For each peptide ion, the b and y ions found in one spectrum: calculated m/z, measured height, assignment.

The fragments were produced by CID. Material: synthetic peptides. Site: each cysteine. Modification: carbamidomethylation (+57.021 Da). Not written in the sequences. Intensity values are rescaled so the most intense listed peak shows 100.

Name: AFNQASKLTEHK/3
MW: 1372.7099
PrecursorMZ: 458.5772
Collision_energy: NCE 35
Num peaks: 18
219.113 12 b2+
284.172 4 y2+
314.177 2 y5++
333.156 1 b3+
374.193 2 b7++
378.224 1 y6++
413.214 4 y3+
421.740 6 y7++
430.735 2 b8++
481.259 2 b9++
514.262 9 y4+
521.288 6 y9++
532.251 2 b5+
578.309 100 y10++
614.309 3 b11++
627.346 4 y5+
651.844 21 y11++
747.378 2 b7+

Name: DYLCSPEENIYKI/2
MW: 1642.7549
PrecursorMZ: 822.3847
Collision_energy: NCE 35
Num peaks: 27
260.197 13 y2+
279.098 18 b2+
392.182 25 b3+
423.260 31 y3+
503.266 3 y8++
536.344 10 y4+
546.782 1 y9++
552.212 22 b4+
626.798 15 y10++
639.244 21 b5+
650.387 18 y5+
683.340 44 y11++
736.297 2 b6+
756.837 26 b12++
764.871 10 y12++
779.430 10 y6+
865.340 5 b7+
908.472 3 y7+
994.382 12 b8+
1005.525 83 y8+
1092.557 100 y9+
1108.425 11 b9+
1221.509 61 b10+
1252.588 53 y10+
1365.672 7 y11+
1384.573 80 b11+
1512.667 2 b12+

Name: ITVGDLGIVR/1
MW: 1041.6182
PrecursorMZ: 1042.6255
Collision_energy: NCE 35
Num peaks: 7
444.293 3 y4+
557.377 100 y5+
656.361 3 b7+
672.404 2 y6+
769.445 2 b8+
828.494 1 y8+
929.541 1 y9+

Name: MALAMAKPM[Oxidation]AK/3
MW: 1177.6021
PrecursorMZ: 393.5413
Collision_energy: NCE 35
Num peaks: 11
203.085 12 b2+
316.169 3 b3+
331.189 1 y6++
359.193 2 b7++
365.185 5 y3+
387.206 8 b4+
432.228 16 y8++
462.238 4 y4+
488.770 100 y9++
524.288 91 y10++
589.284 2 b6+

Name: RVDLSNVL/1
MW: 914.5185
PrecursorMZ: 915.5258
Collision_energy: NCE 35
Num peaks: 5
371.204 100 b3+
484.288 22 b4+
571.320 8 b5+
685.363 52 b6+
784.431 63 b7+

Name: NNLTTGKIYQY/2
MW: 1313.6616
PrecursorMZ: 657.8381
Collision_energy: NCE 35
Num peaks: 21
229.093 17 b2+
310.140 18 y2+
342.177 42 b3+
443.225 22 b4+
473.203 24 y3+
487.253 3 y8++
503.272 8 b9++
543.795 3 y9++
544.273 12 b5+
567.301 100 b10++
586.287 7 y4+
601.294 10 b6+
714.382 6 y5+
729.389 10 b7+
771.404 29 y6+
842.473 42 b8+
872.451 38 y7+
973.499 69 y8+
1005.536 50 b9+
1086.583 16 y9+
1133.595 17 b10+

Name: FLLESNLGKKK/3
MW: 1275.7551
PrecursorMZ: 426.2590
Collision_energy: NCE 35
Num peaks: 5
261.160 9 b2+
387.745 3 y7++
452.267 7 y8++
508.809 100 y9++
565.832 5 b10++

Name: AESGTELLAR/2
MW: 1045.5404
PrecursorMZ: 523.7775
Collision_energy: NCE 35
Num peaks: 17
175.119 5 y1+
201.087 30 b2+
246.156 18 y2+
288.119 7 b3+
359.240 16 y3+
423.738 11 y8++
446.188 5 b5+
472.324 16 y4+
488.259 5 y9++
575.231 5 b6+
601.367 18 y5+
688.315 7 b7+
702.414 9 y6+
759.436 18 y7+
801.399 14 b8+
846.468 100 y8+
872.436 5 b9+

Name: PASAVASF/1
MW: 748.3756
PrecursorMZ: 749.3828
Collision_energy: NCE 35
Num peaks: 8
256.129 12 b3+
327.166 27 b4+
423.224 9 y4+
426.235 68 b5+
494.261 4 y5+
497.272 100 b6+
581.293 16 y6+
584.304 91 b7+

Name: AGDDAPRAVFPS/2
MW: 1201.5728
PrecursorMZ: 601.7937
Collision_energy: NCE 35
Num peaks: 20
203.103 31 y2+
244.093 1 b3+
350.171 31 y3+
359.120 4 b4+
427.212 2 b9++
430.157 10 b5+
500.746 8 b10++
520.277 2 y5+
527.210 3 b6+
537.764 2 y10++
549.272 26 b11++
566.275 2 y11++
676.378 1 y6+
683.311 2 b7+
754.348 3 b8+
773.430 27 y7+
844.468 6 y8+
853.416 53 b9+
959.495 2 y9+
1000.485 100 b10+

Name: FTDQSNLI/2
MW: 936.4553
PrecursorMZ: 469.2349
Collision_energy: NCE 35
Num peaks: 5
249.123 30 b2+
446.261 8 y4+
492.209 2 b4+
689.346 100 y6+
790.394 18 y7+

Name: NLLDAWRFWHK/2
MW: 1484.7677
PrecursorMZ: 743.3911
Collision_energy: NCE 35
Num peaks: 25
228.134 3 b2+
284.172 49 y2+
341.218 11 b3+
435.235 3 b7++
456.245 9 b4+
470.251 9 y3+
508.769 9 b8++
515.772 17 y7++
527.282 6 b5+
573.286 14 y8++
601.809 14 b9++
617.319 14 y4+
629.828 29 y9++
670.338 100 b10++
686.370 26 y10++
713.362 20 b6+
773.421 17 y5+
869.463 17 b7+
959.500 20 y6+
1016.531 23 b8+
1030.537 37 y7+
1145.564 34 y8+
1202.611 86 b9+
1258.648 14 y9+
1339.669 26 b10+

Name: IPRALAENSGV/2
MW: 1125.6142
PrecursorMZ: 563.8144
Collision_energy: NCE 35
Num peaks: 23
175.108 8 y2+
211.144 2 b2+
262.140 21 y3+
311.705 2 b6++
367.245 18 b3+
376.183 33 y4+
433.248 12 b8++
438.282 14 b4+
458.746 7 y9++
476.764 72 b9++
505.225 90 y5+
507.272 100 y10++
551.366 83 b5+
576.262 19 y6+
622.404 61 b6+
689.346 5 y7+
751.446 83 b7+
760.384 12 y8+
865.489 71 b8+
916.485 9 y9+
952.521 34 b9+
1009.543 21 b10+
1013.537 9 y10+

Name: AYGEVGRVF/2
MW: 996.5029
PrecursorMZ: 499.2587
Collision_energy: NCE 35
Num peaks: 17
166.086 26 y1+
235.108 31 b2+
265.155 9 y2+
289.176 4 y5++
292.129 6 b3+
367.185 4 b7++
382.208 4 y7++
416.719 29 b8++
421.256 38 y3+
463.740 8 y8++
478.277 87 y4+
520.240 29 b5+
577.346 68 y5+
706.388 10 y6+
733.363 13 b7+
763.410 100 y7+
832.431 47 b8+